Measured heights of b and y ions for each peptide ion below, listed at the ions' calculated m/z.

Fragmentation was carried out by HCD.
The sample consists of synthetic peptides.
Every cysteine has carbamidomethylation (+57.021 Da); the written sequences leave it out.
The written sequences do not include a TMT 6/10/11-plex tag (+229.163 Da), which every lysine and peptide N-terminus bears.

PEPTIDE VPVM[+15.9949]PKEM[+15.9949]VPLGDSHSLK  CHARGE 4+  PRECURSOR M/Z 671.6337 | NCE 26
329.239:6 (b1)
357.229:5 (y4^2)
376.276:5 (y1)
400.745:11 (y5^2)
486.769:2 (y7^2)
489.360:6 (y2)
525.360:2 (b3)
576.392:17 (y3)
591.838:3 (y9^2)
628.378:2 (b7^2)
671.380:100 (y14^3)
703.381:5 (b15^3)
713.451:2 (y4)
732.392:5 (b16^3)
751.430:6 (b9^2)
785.765:6 (y17^3)
856.498:2 (b11^2)
942.522:9 (b13^2)
986.038:6 (b14^2)
1182.668:2 (y9)

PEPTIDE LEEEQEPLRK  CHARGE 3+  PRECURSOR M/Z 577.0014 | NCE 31
266.692:2 (y2^2)
343.254:12 (b1)
371.760:100 (y4^2)
376.276:15 (y1)
436.282:3 (y5^2)
472.297:14 (b2)
500.311:54 (y6^2)
564.832:36 (y7^2)
601.339:25 (b3)
629.354:18 (y8^2)
677.364:8 (b9^2)
693.875:26 (y9^2)
730.382:40 (b4)
742.514:2 (y4)
858.441:18 (b5)
987.483:52 (b6)
1197.620:2 (b8)

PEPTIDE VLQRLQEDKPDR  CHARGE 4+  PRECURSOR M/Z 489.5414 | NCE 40
175.119:100 (y1)
194.103:1 (y3^2)
290.146:3 (y2)
329.239:41 (b1)
363.745:13 (b4^2)
372.732:56 (y4^2)
387.199:18 (y3)
420.287:2 (b5^2)
430.245:10 (y5^2)
442.323:37 (b2)
484.316:5 (b6^2)
494.767:12 (y6^2)
505.281:1 (y10^3)
523.656:10 (b9^3)
542.976:6 (y11^3)
548.837:7 (b7^2)
558.796:14 (y7^2)
570.381:24 (b3)
594.349:30 (b11^3)
606.351:53 (b8^2)
615.338:15 (y8^2)
744.457:3 (y4)
813.960:16 (y11^2)
1211.695:3 (b8)